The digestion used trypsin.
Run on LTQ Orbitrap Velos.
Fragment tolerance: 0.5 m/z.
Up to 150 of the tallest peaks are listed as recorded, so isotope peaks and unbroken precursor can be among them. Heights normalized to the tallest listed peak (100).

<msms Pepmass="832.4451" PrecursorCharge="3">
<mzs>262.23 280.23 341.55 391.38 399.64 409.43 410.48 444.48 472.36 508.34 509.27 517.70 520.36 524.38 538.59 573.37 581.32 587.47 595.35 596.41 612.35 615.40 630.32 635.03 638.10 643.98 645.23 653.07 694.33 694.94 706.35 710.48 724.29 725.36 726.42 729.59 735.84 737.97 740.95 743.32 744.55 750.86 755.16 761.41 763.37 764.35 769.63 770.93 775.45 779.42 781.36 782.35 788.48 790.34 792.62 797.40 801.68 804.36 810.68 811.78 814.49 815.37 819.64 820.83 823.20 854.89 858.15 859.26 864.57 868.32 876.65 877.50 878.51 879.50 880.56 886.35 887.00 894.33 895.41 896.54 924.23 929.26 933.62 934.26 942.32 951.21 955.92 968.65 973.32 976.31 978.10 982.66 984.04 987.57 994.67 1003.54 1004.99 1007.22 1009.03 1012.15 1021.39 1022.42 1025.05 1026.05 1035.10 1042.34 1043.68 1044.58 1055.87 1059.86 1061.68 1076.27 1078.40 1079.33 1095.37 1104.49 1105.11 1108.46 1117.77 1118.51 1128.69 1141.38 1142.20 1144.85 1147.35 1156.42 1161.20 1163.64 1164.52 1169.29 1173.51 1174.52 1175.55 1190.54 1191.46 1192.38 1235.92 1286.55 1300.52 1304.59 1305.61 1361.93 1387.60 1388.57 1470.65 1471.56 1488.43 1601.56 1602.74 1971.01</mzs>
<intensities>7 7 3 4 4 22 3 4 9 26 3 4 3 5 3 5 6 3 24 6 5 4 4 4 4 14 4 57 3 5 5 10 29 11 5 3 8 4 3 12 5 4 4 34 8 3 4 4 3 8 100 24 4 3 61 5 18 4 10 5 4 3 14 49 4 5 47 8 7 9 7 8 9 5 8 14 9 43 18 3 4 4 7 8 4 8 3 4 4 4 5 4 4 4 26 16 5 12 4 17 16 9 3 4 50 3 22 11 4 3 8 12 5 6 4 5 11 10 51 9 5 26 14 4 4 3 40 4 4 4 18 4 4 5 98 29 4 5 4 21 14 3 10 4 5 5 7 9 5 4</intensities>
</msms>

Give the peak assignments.
| m/z | ion |
|---|---|
| 262.23 | y2 +SR |
| 508.34 | y4 +VF |
| 595.35 | y5 +S |
| 724.29 | y6 +E |
| 781.36 | y7 +G |
| 894.33 | y8 +I |
| 1108.46 | y10 +TL |
| 1304.59 | y12 +PV |
| 653.07 | y12++ |
| 737.97 | y14++ +GI |
| 819.64 | y15++ +Y |
| 933.62 | y17++ +LD |
| 472.36 | b4 |
| 630.32 | b6 +SA |
| 743.32 | b7 +L |
| 1021.39 | b9 +DY |
| 1078.40 | b10 +G |
| 1191.46 | b11 +I |
| 1387.60 | b13 +PV |
| 1601.56 | b15 +TL |
| 801.68 | b15++ |
| 858.15 | b16++ +I |
| 886.35 | b17++ +G |
| 951.21 | b18++ +E |
| 994.67 | b19++ +S |
| 1117.77 | b21++ +VF |
| 1161.20 | b22++ +S |
| 706.35 | y6-H2O |
| 763.37 | y7-H2O |
| 643.98 | y12-H2O++ |
| 612.35 | b6-H2O |
| 1173.51 | b11-H2O |
| 735.84 | b14-H2O++ |
| 792.62 | b15-H2O++ |
| 1035.10 | b20-H2O++ |
| 1003.54 | y19-H2O++ or b9-H2O |
| 509.27 | y4 M+1 |
| 782.35 | y7 M+1 |
| 895.41 | y8 M+1 |
| 1022.42 | b9 M+1 |
| 1174.52 | b11-H2O M+1 |
| 1192.38 | b11 M+1 |
| 1305.61 | y12 M+1 |
| 1388.57 | b13 M+1 |
| 1602.74 | b15 M+1 |

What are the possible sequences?
WTAISALDYGIPVTLIGESVFSR [very high, 99%]

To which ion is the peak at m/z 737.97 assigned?
The m/z 737.97 peak is y14++, meaning the last 14 residues (GIPVTLIGESVFSR), charge 2+.

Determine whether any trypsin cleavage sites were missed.
Missed cleavages: none.

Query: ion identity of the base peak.
The ion y7 gives the peak at m/z 781.36; it corresponds to the last 7 residues (GESVFSR), charge 1+.